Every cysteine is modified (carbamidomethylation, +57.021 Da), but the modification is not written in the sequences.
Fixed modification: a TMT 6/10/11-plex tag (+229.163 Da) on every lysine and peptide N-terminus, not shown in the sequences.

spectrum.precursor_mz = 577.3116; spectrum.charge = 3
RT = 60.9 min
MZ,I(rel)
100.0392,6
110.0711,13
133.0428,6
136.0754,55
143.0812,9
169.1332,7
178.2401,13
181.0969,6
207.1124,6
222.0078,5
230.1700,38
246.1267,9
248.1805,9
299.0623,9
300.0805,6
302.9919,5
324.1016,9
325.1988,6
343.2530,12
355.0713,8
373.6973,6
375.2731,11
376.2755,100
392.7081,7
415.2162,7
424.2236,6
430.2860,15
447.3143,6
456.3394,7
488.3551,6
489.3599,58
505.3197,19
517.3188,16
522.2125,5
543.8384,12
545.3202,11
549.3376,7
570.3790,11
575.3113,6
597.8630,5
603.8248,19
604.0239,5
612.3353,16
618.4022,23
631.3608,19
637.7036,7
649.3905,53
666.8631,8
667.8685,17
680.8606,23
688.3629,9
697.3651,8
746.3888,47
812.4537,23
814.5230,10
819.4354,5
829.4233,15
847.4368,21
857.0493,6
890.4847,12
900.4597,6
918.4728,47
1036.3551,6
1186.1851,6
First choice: SISNDTAYCIK [very high]
Mods: only the fixed ones; Theoretical neutral mass: 1728.9122 Da; Matched intensity: 55%; Cleavages seen: 9 of 10; Measured neutral mass: 1728.913 Da
Peak identities: 376.2755 -> y1, 489.3599 -> y2, 136.0754 -> Y immonium, 649.3905 -> y3, 746.3888 -> b5, 918.4728 -> b7, 230.1700 -> cleaved tag, 812.4537 -> y4, 847.4368 -> b6, 631.3608 -> b4, 517.3188 -> b3, 430.2860 -> b2, 829.4233 -> b6-18, 324.1016 -> int YC, 325.1988 -> y3^2, 900.4597 -> b7-18, 133.0428 -> C(cam) immonium, 819.4354 -> a6

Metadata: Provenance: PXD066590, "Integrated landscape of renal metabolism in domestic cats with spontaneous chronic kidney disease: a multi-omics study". Sample from Felis catus. Recorded for this sample: material: kidney medulla. Enzymatic digestion was performed using trypsin. Analysis was carried out on Orbitrap Fusion Lumos.